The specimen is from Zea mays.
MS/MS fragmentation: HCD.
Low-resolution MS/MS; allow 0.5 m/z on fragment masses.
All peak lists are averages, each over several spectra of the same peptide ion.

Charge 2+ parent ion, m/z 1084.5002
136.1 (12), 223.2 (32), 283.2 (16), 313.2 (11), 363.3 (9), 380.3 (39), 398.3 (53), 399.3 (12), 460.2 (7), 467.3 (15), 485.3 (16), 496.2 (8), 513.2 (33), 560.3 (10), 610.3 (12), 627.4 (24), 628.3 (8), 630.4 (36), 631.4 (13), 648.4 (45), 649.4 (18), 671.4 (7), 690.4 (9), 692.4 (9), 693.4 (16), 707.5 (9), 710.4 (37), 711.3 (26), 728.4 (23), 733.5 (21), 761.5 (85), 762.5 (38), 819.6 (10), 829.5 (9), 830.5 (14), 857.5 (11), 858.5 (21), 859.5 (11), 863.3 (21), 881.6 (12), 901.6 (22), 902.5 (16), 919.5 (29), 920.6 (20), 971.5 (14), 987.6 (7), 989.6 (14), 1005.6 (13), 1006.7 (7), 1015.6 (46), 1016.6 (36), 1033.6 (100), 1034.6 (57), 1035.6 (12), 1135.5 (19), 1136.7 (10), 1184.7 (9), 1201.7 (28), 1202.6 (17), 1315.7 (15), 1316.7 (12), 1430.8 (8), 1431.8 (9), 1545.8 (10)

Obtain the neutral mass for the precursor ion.
2166.986 Da, from (m/z − 1.00728) × 2.

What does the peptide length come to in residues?
Number of residues: 19.

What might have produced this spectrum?
HLFSYIGTNPANDDNTFIE - firm, 99%

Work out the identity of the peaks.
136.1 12 imm Y
223.2 32 a2
283.2 16 ?
313.2 11 ?
363.3 9 ?
380.3 39 b3-H2O
398.3 53 b3
399.3 12 b3 M+1
460.2 7 ?
467.3 15 b4-H2O
485.3 16 b4
496.2 8 ?
513.2 33 ?
560.3 10 ?
610.3 12 ?
627.4 24 ?
628.3 8 ?
630.4 36 b5-H2O
631.4 13 b5-H2O M+1
648.4 45 b5
649.4 18 b5 M+1
671.4 7 ?
690.4 9 ?
692.4 9 ?
693.4 16 ?
707.5 9 ?
710.4 37 ?
711.3 26 ?
728.4 23 ?
733.5 21 a6
761.5 85 b6
762.5 38 b6 M+1
819.6 10 ?
829.5 9 ?
830.5 14 b15++
857.5 11 ?
858.5 21 ?
859.5 11 ?
863.3 21 ?
881.6 12 ?
901.6 22 b8-H2O
902.5 16 b8-H2O M+1
919.5 29 b8
920.6 20 b8 M+1
971.5 14 ?
987.6 7 ?
989.6 14 ?
1005.6 13 a9
1006.7 7 ?
1015.6 46 b9-H2O
1016.6 36 b9-H2O M+1
1033.6 100 b9
1034.6 57 b9 M+1
1035.6 12 ?
1135.5 19 y10
1136.7 10 y10 M+1
1184.7 9 b11-NH3
1201.7 28 b11
1202.6 17 b11 M+1
1315.7 15 b12
1316.7 12 b12 M+1
1430.8 8 b13
1431.8 9 ?
1545.8 10 b14

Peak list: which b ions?
b3, b4, b5, b6, b8, b9, b11, b12, b13, b14 and b15.

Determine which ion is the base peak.
Identity of m/z 1033.6: b9 - the first 9 residues (HLFSYIGTN), charge 1+.

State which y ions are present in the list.
y10.

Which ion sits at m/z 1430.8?
The peak at m/z 1430.8 is assigned to b13, which represents the first 13 residues (HLFSYIGTNPAND), charge 1+.